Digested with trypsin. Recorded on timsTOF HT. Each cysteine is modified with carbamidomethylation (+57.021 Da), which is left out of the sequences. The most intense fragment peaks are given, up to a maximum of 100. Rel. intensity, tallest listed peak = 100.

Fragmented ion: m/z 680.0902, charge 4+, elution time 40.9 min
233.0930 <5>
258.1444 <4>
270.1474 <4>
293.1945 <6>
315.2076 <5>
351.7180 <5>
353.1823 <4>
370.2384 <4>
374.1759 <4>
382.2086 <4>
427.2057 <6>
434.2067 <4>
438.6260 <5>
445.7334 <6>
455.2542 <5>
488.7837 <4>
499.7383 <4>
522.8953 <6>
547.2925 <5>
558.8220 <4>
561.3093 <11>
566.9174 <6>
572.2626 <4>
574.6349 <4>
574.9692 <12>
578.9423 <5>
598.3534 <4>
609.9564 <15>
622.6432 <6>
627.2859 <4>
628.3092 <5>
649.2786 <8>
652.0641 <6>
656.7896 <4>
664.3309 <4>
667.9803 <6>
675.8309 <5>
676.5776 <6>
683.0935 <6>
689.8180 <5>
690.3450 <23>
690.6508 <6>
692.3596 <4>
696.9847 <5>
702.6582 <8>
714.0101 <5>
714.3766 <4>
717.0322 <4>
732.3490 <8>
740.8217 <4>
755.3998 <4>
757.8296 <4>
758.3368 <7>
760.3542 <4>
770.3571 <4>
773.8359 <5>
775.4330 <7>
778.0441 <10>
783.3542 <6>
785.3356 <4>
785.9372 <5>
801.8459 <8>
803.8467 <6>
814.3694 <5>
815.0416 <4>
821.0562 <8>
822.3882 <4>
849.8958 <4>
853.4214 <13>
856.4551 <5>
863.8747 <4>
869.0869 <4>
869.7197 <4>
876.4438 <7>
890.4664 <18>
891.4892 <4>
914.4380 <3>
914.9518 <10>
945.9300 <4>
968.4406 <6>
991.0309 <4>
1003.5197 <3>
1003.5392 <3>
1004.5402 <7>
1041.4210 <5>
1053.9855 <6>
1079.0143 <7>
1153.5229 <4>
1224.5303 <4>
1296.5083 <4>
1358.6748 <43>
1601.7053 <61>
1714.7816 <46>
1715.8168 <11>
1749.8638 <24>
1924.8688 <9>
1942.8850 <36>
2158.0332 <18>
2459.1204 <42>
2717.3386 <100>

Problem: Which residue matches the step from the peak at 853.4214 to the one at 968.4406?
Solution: Measured gap 115.0192 versus residue mass 115.0269: a match to aspartate (D).

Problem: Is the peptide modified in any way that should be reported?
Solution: No, nothing to report.

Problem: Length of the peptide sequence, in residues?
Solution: It contains 22 residues.

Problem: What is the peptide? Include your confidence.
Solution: {"LKQELYDIISHHSGQDYEWVEK": "99%"}

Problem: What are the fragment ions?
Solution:
ion	m/z
y2-H2O	258.1444
b3	370.2384
y6^2	427.2057
b7^2	445.7334
b9^2	558.8220
y4	561.3093
y14^3	572.2626
y15^3	609.9564
parent-NH3^4	675.8309
y5	690.3450
y17^3	702.6582
y12^2	757.8296
y12^2 13C	758.3368
b6	775.4330
y19^3	783.3542
y6	853.4214
b7	890.4664
y15^2	914.4380
y7	968.4406
b8	1003.5392
b18^2	1079.0143
y9	1153.5229
y13	1601.7053
y14	1714.7816
b15	1749.8638
y16-H2O	1924.8688
y16	1942.8850
y20-NH3	2459.1204

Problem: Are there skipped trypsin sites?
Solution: 1 in total, after K2.